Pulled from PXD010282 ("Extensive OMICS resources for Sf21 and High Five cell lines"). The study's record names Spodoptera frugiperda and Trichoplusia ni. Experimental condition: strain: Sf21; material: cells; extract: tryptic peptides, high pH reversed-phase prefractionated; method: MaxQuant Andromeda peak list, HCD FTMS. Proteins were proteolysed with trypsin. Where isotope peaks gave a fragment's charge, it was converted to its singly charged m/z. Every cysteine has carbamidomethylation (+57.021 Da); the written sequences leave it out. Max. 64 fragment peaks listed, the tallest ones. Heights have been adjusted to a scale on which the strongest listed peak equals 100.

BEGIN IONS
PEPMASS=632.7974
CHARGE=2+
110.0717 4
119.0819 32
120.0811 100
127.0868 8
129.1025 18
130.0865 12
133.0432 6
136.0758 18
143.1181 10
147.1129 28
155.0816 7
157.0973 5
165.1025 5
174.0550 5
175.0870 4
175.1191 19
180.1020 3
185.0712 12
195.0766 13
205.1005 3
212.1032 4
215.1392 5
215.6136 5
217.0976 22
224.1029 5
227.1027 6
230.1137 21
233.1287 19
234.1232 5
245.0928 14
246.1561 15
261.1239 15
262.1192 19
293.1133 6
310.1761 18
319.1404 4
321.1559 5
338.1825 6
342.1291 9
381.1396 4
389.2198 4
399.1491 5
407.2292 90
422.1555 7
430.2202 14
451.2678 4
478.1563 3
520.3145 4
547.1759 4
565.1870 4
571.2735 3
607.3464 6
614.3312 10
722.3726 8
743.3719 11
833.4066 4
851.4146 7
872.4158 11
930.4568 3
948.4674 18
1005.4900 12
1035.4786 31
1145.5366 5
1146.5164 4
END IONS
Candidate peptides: {"TQYEEYIYR": "firm"}
Modified residues: none; Chemical formula: C58H81N13O19; Calculated mass: 1263.5772 Da; Bonds covered: 7 of 8; Precursor neutral mass: 1263.580 Da; Order taken from the database: T1-Q2
Peak assignments:
1035.4786: y7
230.1137: b2
175.1191: y1
136.0758: Y immonium
872.4158: y6
743.3719: y5
614.3312: y4
338.1825: y2
321.1559: y2-NH3
1145.5366: y8-H2O
1146.5164: y8-NH3
212.1032: b2-H2O
451.2678: y3